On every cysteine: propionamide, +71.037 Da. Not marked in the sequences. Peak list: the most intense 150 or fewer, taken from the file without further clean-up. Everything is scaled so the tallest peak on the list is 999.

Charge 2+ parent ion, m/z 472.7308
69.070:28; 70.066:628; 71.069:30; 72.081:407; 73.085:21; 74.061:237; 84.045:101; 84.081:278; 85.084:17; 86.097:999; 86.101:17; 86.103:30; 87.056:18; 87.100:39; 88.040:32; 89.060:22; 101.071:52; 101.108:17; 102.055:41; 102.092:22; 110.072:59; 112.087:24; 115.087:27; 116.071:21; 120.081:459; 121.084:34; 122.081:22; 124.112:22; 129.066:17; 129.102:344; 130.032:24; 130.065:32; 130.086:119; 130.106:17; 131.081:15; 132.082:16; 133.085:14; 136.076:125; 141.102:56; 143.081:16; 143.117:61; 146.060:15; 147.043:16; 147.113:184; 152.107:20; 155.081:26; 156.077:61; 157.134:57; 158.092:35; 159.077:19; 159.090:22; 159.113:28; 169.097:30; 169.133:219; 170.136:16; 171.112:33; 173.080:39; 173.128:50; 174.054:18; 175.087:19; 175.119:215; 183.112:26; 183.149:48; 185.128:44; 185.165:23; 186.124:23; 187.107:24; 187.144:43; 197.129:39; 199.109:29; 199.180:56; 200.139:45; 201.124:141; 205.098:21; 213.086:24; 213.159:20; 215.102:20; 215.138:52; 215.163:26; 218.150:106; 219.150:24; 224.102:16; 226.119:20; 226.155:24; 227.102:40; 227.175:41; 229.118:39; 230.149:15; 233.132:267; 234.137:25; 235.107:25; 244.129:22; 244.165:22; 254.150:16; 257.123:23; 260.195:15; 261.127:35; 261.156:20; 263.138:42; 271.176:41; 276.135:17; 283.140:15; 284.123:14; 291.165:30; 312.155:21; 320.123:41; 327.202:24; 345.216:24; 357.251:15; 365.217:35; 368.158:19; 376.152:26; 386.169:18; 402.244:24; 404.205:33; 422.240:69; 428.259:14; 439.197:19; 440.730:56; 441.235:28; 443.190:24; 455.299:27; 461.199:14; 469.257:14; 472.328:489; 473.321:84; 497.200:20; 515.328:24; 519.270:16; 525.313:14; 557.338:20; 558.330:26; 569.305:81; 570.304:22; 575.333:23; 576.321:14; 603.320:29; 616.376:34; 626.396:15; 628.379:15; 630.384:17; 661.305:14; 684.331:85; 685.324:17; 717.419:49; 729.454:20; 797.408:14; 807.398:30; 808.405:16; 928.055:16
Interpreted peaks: 84.081 imm. K-NH3 | 85.084 imm. K-NH3 M+1 | 86.097 imm. L/I | 88.040 imm. D | 101.108 imm. K | 120.081 imm. F | 121.084 imm. F M+1 | 129.102 y1-H2O | 130.086 y1-NH3 | 147.113 y1 | 197.129 b2-CH4SO | 200.139 y2-H2O | 201.124 y2-NH3 | 218.150 y2 | 233.132 a2 | 234.137 a2 M+1 | 261.127 b2 | 276.135 int. GFA | 312.155 b3-CH4SO | 320.123 int. DFG | 365.217 y3 | 376.152 b3 | 422.240 y4 | 440.730 precursor-CH4SO²⁺ | 441.235 precursor-CH4SO²⁺ M+1 | 569.305 y5 | 570.304 y5 M+1 | 684.331 y6 | 797.408 y7
Possible identities: {"M(+15.99)IDFGFAK": "high, 99%"}
Elemental formula: C44H65N9O12S; Bond coverage: 7 of 7; From protein: cGMP-dependent protein kinase (PANT1444_LOCUS20187, A0A7S0NF65); Residues: 193-200; Measured neutral mass: 943.447 Da

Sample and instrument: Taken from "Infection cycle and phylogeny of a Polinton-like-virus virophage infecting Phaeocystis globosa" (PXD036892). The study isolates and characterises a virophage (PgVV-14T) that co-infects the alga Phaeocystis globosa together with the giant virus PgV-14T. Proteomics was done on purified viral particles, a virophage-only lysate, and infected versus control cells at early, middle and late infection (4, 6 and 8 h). Sample conditions: method: Q Exactive HF. Digestion of the proteins employed trypsin. Fragmentation used: HCD.